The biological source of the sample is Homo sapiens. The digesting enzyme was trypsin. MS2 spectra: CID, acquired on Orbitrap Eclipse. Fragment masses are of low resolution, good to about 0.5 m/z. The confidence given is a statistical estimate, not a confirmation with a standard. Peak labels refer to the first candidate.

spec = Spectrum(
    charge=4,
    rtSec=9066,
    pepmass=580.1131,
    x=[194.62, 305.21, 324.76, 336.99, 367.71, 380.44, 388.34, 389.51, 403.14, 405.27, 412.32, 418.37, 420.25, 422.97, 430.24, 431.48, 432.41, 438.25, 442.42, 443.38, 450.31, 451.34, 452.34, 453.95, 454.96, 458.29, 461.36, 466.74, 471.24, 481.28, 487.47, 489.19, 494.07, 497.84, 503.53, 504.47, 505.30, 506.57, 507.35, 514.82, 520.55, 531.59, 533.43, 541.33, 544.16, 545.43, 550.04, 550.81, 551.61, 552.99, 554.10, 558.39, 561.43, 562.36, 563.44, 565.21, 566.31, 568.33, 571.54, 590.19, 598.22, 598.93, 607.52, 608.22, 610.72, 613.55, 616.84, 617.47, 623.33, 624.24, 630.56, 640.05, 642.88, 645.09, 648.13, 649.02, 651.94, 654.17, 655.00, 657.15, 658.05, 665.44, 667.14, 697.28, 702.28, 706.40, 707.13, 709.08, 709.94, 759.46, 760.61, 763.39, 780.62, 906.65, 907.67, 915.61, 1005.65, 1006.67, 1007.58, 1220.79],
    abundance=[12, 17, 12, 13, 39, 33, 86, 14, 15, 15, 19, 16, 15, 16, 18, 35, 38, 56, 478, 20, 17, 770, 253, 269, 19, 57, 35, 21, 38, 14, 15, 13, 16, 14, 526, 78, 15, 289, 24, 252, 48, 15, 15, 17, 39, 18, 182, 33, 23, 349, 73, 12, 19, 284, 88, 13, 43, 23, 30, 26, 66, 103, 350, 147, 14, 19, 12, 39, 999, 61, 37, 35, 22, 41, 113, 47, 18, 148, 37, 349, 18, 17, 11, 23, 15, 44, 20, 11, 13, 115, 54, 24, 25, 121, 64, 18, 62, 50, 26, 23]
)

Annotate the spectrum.
451.34 y(1) +K[+304.2071], 442.42 y(2)(2+) +K[+304.2071], 506.57 y(3)(2+) +Q, 550.04 y(4)(2+) +S, 607.52 y(5)(2+) +D, 657.15 y(6)(2+) +V, 706.40 y(7)(2+) +V, 630.56 b(3) +[+304.2071]-ILV, 759.46 b(4) +E, 906.65 b(5) +F, 453.95 b(5)(2+), 1005.65 b(6) +V, 552.99 b(7)(2+) +V, 654.17 b(9)(2+) +DS, 648.13 y(6)-H2O(2+), 503.53 b(6)(2+) or a(2), 452.34 y(1) M+1, 760.61 b(4) M+1, 907.67 b(5) M+1, 1006.67 b(6) M+1

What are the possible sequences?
{"[+304.2071]-ILVEFVVDSQK[+304.2071]K[+304.2071]": "almost certain, 99%"}

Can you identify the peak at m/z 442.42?
Peak at m/z 442.42, assigned y(2)(2+): the last 2 residues (KK), charge 2+.

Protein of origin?
Outer kinetochore KNL1 complex subunit ZWINT (ZWINT, O95229), residues 38 to 49.